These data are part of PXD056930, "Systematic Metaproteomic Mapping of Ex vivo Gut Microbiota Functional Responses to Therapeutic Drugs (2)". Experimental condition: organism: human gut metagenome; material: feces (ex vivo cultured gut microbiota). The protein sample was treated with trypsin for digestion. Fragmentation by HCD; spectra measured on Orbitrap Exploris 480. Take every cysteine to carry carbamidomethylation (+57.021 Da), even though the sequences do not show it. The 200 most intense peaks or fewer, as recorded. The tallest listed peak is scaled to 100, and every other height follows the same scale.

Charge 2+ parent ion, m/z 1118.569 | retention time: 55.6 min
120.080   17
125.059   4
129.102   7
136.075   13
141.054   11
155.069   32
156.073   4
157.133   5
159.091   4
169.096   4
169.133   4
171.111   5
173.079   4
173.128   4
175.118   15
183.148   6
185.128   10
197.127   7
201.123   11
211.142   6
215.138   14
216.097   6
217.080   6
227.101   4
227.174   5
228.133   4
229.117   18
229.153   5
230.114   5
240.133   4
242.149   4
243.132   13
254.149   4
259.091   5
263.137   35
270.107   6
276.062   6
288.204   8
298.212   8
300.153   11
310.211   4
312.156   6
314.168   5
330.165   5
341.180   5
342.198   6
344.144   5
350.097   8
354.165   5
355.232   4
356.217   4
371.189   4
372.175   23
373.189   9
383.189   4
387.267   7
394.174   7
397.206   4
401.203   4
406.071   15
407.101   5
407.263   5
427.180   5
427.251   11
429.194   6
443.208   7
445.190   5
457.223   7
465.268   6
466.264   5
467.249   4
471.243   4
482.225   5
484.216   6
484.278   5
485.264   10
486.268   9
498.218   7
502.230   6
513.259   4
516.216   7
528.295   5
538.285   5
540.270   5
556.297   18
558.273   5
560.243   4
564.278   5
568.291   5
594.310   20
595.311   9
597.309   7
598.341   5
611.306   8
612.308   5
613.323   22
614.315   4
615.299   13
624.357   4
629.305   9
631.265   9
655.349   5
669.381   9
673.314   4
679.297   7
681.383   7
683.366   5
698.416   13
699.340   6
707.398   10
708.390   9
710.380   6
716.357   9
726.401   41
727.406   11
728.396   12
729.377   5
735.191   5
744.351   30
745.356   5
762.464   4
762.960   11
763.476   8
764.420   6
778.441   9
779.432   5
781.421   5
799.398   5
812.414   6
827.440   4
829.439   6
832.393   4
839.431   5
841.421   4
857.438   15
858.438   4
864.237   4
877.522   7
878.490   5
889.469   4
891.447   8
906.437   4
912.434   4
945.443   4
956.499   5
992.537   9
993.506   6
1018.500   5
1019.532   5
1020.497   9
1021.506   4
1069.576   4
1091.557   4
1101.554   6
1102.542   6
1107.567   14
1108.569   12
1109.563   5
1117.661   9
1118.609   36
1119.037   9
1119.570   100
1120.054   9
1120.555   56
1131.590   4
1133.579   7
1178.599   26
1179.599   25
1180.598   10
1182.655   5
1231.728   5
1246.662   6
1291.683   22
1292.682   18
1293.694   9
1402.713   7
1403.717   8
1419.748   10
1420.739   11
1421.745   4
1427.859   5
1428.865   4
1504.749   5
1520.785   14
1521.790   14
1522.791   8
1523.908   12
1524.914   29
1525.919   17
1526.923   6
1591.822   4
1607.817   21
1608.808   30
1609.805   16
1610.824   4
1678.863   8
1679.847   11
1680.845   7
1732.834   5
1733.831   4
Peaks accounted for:
| m/z | ion |
|---|---|
| 175.118 | y1 |
| 288.204 | y2 |
| 387.267 | y3 |
| 778.441 | y6 |
| 877.522 | y7 |
| 992.537 | y8 |
| 1107.567 | y9 |
| 1178.599 | y10 |
| 1291.683 | y11 |
| 1419.748 | y12 |
| 710.380 | y12^2 |
| 1520.785 | y13 |
| 1607.817 | y14 |
| 1678.863 | y15 |
| 229.117 | b2 |
| 342.198 | b3 |
| 457.223 | b4 |
| 558.273 | b5 |
| 629.305 | b6 |
| 716.357 | b7 |
| 945.443 | b9 |
| 598.341 | y5-NH3 |
| 1402.713 | y12-NH3 |
| 540.270 | b5-H2O |
| 611.306 | b6-H2O |
| 201.123 | a2 |
| 300.153 | internal LAD |
| 312.156 | internal LDT-H2O |
| 330.165 | internal LDT |
| 344.144 | internal DLD |
| 401.203 | internal LDTA |
| 445.190 | internal DLDT |
| 136.075 | Imm-Y |
| 612.308 | b6-H2O M+1 |
| 1108.569 | y9 M+1 |
| 1109.563 | y9 M+2 |
| 1179.599 | y10 M+1 |
| 1180.598 | y10 M+2 |
| 1292.682 | y11 M+1 |
| 1293.694 | y11 M+2 |
| 1403.717 | y12-NH3 M+1 |
| 1521.790 | y13 M+1 |
| 1522.791 | y13 M+2 |
| 1608.808 | y14 M+1 |
| 1609.805 | y14 M+2 |
Peptide call: LDLDTASTQLADDVYEVVLR [99%]
Modifications: none
Formula: C97H158N24O36
Share of listed intensity explained: 26%
Bonds covered: 16 of 19
Neutral mass: 2235.123 Da
Order not fixed by the main ion series: L1-D2, Y15-V17